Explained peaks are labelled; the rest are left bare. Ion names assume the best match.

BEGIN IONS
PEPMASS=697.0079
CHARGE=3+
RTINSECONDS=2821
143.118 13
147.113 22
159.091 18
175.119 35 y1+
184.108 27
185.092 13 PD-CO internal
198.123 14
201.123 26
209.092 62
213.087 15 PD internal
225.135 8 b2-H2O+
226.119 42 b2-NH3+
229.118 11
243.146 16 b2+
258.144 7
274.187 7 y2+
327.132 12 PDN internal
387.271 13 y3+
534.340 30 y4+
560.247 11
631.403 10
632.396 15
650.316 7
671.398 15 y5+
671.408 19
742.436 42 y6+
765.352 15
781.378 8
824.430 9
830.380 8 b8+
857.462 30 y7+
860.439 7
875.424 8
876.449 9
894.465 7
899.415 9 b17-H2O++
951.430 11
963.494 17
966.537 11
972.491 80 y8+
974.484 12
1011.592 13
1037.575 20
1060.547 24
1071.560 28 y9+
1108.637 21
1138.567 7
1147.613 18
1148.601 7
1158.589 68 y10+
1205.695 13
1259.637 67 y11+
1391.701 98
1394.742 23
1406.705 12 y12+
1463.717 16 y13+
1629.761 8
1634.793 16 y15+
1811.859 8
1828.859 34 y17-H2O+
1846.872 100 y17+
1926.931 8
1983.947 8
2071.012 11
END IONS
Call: NKPDNGGFTSVDDAHFLVR [very high]
Calculated mass: 2088.0025 Da
Error: -0.3 ppm
Share of listed intensity explained: 52%
Backbone bonds with an ion: 15 of 18
Source protein: Histidine ammonia-lyase (HAL, P42357)
Observed mass: 2088.002 Da
Stretches of unproven order: N1-K2, P3-D4, N5-G6

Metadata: Source organism: Homo sapiens. Recorded for this sample: material: laser-microdissected glomeruli (FFPE kidney biopsy); clinical group: dense deposit disease. Peptides were generated by digestion with trypsin.